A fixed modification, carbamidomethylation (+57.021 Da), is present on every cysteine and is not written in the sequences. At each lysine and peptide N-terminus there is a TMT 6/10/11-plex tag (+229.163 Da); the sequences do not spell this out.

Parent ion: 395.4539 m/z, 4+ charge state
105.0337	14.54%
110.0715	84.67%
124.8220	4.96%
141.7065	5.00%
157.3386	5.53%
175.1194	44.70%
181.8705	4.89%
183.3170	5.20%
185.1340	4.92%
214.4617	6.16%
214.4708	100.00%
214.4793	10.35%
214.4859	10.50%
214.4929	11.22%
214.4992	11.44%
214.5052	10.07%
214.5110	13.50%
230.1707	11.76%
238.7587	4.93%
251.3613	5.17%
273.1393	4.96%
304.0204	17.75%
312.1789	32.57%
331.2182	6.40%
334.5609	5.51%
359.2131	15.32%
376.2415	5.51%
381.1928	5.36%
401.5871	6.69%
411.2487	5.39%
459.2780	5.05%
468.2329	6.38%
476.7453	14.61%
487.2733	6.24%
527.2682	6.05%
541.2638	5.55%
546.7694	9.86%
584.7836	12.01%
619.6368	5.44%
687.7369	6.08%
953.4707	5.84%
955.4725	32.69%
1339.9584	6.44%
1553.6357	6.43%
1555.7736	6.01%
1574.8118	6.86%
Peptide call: EQHGRDESVHR, probability 99%
Modifications: only the fixed ones
Elemental formula: C61[13C]4H104N23[15N]O22
Calculated mass: 1577.7862 Da
Bond coverage: 8 of 10
Protein match: Probable D-lactate dehydrogenase, mitochondrial (LDHD, Q86WU2)
Location: 52-62
Protein's organism: Homo sapiens
Measured neutral mass: 1577.786 Da
Peak identities:
105.0337	14.54% unassigned
110.0715	84.67% imm(H)
124.8220	4.96% unassigned
141.7065	5.00% unassigned
157.3386	5.53% unassigned
175.1194	44.70% y1
181.8705	4.89% unassigned
183.3170	5.20% unassigned
185.1340	4.92% unassigned
214.4617	6.16% unassigned
214.4708	100.00% unassigned
214.4793	10.35% unassigned
214.4859	10.50% unassigned
214.4929	11.22% unassigned
214.4992	11.44% unassigned
214.5052	10.07% unassigned
214.5110	13.50% unassigned
230.1707	11.76% cleaved tag
238.7587	4.93% unassigned
251.3613	5.17% unassigned
273.1393	4.96% unassigned
304.0204	17.75% unassigned
312.1789	32.57% y2
331.2182	6.40% a1
334.5609	5.51% unassigned
359.2131	15.32% b1
376.2415	5.51% unassigned
381.1928	5.36% unassigned
401.5871	6.69% unassigned
411.2487	5.39% y3
459.2780	5.05% a2
468.2329	6.38% b6-NH3++
476.7453	14.61% b6++
487.2733	6.24% b2
527.2682	6.05% unassigned
541.2638	5.55% b7++
546.7694	9.86% y9++
584.7836	12.01% b8++
619.6368	5.44% unassigned
687.7369	6.08% unassigned
953.4707	5.84% unassigned
955.4725	32.69% y8
1339.9584	6.44% unassigned
1553.6357	6.43% unassigned
1555.7736	6.01% unassigned
1574.8118	6.86% unassigned

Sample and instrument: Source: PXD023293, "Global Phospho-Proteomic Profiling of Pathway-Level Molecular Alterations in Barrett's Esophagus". The biological material was derived from Homo sapiens. Conditions of this sample: material: esophageal biopsy; multiplexed: Barrett's esophagus, paired adjacent normal and non-Barrett's control biopsies. The peptides result from digestion with trypsin. Instrument of acquisition: Q Exactive HF-X. Where isotope peaks gave a fragment's charge, it was converted to its singly charged m/z.